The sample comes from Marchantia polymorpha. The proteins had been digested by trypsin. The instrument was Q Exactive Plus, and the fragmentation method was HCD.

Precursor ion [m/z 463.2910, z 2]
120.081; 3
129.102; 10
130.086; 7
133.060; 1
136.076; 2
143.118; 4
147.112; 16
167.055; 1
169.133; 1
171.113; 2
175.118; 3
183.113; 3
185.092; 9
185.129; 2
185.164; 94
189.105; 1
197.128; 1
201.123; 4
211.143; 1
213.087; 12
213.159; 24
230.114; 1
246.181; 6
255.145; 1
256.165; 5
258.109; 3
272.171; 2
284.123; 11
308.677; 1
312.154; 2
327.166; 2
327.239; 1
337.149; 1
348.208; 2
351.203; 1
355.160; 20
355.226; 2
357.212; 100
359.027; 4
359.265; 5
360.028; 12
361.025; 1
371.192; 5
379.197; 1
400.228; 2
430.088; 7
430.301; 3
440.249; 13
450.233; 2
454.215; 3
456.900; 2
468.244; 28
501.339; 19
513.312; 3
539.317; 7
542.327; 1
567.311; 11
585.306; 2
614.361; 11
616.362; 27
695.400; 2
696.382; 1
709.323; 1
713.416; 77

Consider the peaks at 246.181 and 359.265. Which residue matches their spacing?
The interval measures 113.084 and matches leucine or isoleucine (L/I), residue mass 113.084.

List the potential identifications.
LVPDAALVK
Posterior probability: 0.99
Runners-up: -

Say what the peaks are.
129.102 [y1-H2O]; 130.086 [y1-NH3]; 147.112 [y1]; 169.133 [internal VP-CO]; 185.092 [internal PD-CO]; 185.129 [internal AL]; 185.164 [a2]; 197.128 [internal VP]; 213.087 [internal PD]; 213.159 [b2]; 246.181 [y2]; 256.165 [internal AAL]; 258.109 [internal DAA]; 284.123 [internal PDA]; 312.154 [internal VPD]; 348.208 [y7-H2O++]; 355.160 [internal PDAA]; 357.212 [y7++]; 359.265 [y3]; 371.192 [internal DAAL]; 430.301 [y4]; 468.244 [internal PDAAL]; 501.339 [y5]; 539.317 [a6]; 567.311 [b6]; 616.362 [y6]; 695.400 [y7-H2O]; 713.416 [y7]

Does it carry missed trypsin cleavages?
The peptide contains none.

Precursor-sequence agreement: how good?
The theoretical value, m/z 463.2895, yields a relative error of +3.3 ppm.

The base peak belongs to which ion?
m/z 357.212 is y7++: the last 7 residues (PDAALVK), charge 2+.

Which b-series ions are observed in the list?
b2 and b6.